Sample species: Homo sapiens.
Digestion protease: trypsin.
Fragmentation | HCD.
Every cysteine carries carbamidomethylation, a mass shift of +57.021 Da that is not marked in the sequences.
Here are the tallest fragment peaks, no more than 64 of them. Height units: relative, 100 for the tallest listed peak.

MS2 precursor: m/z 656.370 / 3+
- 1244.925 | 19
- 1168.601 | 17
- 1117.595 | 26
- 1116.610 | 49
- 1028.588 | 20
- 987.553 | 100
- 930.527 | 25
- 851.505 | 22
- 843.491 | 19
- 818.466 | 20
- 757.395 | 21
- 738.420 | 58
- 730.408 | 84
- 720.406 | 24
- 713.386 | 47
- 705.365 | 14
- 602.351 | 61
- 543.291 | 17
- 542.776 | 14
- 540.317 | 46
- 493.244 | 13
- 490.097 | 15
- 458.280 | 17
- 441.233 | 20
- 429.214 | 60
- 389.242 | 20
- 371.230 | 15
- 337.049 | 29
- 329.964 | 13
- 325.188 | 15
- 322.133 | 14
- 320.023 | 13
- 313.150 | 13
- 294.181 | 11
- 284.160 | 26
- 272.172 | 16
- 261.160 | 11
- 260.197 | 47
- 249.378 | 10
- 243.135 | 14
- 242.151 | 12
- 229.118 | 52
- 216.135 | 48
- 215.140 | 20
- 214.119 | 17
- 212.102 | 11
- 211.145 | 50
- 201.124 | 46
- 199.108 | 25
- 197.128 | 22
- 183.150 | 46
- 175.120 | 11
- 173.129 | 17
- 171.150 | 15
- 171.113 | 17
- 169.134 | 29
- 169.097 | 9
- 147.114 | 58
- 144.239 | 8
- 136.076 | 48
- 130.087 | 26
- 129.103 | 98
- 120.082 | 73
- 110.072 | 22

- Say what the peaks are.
  147.114 = y1 +K; 260.197 = y2 +L; 389.242 = y3 +E; 602.351 = y5 +NV; 730.408 = y6 +Q; 843.491 = y7 +I; 930.527 = y8 +S; 987.553 = y9 +G; 1116.610 = y10 +E; 216.135 = b2 +SK; 214.119 = b4++ +NP; 540.317 = b5 +L; 738.420 = b7 +PT; 851.505 = b8 +L; 129.103 = y1-H2O; 130.087 = y1-NH3; 371.230 = y3-H2O; 713.386 = y6-NH3; 199.108 = b2-NH3; 313.150 = b3-NH3; 720.406 = b7-H2O; 173.129 = int(SI-CO); 183.150 = int(PL-CO); 197.128 = int(TL-H2O); 201.124 = int(SI); 211.145 = int(PL); 212.102 = int(NP); 215.140 = int(TL); 229.118 = int(VE); 242.151 = int(IQ); 243.135 = int(LE); 325.188 = int(NPL); 441.233 = int(PTLE)

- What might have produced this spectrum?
  #1 SKNPLPTLEGSIQNVELK (confident, 99%)

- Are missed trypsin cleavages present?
  1 found, after K2.

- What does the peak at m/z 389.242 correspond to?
  The peak at m/z 389.242 is y3: the last 3 residues (ELK), charge 1+.